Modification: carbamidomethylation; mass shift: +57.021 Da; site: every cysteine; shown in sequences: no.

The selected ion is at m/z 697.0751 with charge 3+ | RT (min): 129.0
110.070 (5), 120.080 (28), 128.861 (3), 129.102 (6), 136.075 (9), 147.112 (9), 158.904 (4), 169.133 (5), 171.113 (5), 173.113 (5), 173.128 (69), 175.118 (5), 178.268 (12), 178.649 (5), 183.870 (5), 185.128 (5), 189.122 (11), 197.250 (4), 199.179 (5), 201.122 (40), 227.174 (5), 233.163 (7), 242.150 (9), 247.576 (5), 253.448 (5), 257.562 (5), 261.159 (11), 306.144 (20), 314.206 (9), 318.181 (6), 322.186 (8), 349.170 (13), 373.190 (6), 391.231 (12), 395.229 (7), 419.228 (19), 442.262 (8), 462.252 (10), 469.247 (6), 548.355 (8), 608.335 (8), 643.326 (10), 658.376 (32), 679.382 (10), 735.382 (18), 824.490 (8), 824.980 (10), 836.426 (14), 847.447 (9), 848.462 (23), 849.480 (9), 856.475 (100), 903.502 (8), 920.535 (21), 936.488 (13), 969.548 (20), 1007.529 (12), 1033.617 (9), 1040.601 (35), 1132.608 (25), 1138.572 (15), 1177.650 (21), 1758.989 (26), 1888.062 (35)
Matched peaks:
Imm-H	110.070
y1-H2O	129.102
y1	147.112
a2	173.128
internal-AI	185.128
internal-LL-CO	199.179
b2	201.122
internal-LL	227.174
internal-LQ	242.150
b3	314.206
internal-LHA	322.186
y3	349.170
internal-LQM	373.190
internal-PTPV	395.229
b4	442.262
y4	462.252
y6	658.376
y15^2	824.490
y8	856.475
y9	969.548
y10	1040.601
y11	1177.650
y16-NH3	1758.989
Sequences that fit:
  SLLQMLLLHAIPTPVISDK (secure, 99%)
Modifications: none | Mass error: +0.9 ppm | Matched intensity: 50% | Backbone bonds with an ion: 11 of 18 | Order not shown by the fragments: S1-L2, M5-L8, P12-T13, P14-V15, S17-D18

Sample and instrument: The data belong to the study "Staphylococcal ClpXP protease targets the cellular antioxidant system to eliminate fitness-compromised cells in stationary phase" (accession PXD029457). The sample analysed here came from Staphylococcus aureus. Peptides were produced with trypsin as the protease. Tandem mass spectra were obtained on Orbitrap Fusion Lumos.